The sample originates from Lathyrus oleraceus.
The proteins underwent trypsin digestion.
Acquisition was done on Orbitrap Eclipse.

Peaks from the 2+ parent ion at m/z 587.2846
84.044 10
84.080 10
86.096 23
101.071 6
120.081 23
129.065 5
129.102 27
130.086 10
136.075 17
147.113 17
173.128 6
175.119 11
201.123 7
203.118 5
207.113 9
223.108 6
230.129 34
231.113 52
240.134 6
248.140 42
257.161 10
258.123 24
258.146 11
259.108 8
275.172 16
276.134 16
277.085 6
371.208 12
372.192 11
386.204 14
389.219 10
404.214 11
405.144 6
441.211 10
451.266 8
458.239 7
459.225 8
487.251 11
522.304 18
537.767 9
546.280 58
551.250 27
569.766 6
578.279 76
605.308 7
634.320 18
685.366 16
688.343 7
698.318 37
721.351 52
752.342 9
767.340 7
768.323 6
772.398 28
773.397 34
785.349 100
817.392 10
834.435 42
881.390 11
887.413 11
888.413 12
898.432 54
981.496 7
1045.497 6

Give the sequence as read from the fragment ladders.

Neutral precursor mass: 1172.555 Da, from m/z 587.2846 at charge 2+.

y fragments, read from the C-terminus, starting with one water and one proton (19.018):
y1 147.113: +128.095 = K
y2 275.172: +128.059 = Q
y3 404.214: +129.042 = E
y4 551.250: +147.036 = M(+15.99)
y5 698.318: +147.068 = F
y6 785.349: +87.031 = S
y7 898.432: +113.083 = L/I
y8 1045.497: +147.065 = F
Last y ion to whole peptide (MH+): 128.06 = Q

b series (read from the N-terminus; start 1.007, a proton):
b2 276.134: +275.127 = a gap that may be F + Q, or K + M(+15.99) (this step gives no order)
b3 389.219: +113.085 = L/I

Peptide matched to the spectrum: QFLSFM[+15.9949]EQK, computed mass 1172.554 Da. These steps cannot tell L from I.

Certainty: 99%
Fragment assignments:
ion	m/z
imm. E-H2O	84.044
imm. K-NH3	84.080
imm. L/I	86.096
a1	101.071
imm. F	120.081
y1-H2O	129.102
y1-NH3	130.086
y1	147.113
int LS-CO	173.128
int LS	201.123
a2	248.140
y2-H2O	257.161
b2-H2O	258.123
y2-NH3	258.146
b2-NH3	259.108
y2	275.172
b2	276.134
int M[+15.9949]E	277.085
b3-H2O	371.208
b3-NH3	372.192
y3-H2O	386.204
b3	389.219
y3	404.214
int M[+15.9949]EQ	405.144
y7-NH3 2+	441.211
b4-H2O	458.239
b4-NH3	459.225
y4-CH4SO	487.251
y4	551.250
prec-H2O 2+	578.279
b5-H2O	605.308
y5-CH4SO	634.320
y5	698.318
y6-CH4SO	721.351
b6-H2O	752.342
y6-H2O	767.340
y6-NH3	768.323
y6	785.349
y7-CH4SO	834.435
b7-H2O	881.390
y7	898.432
y8	1045.497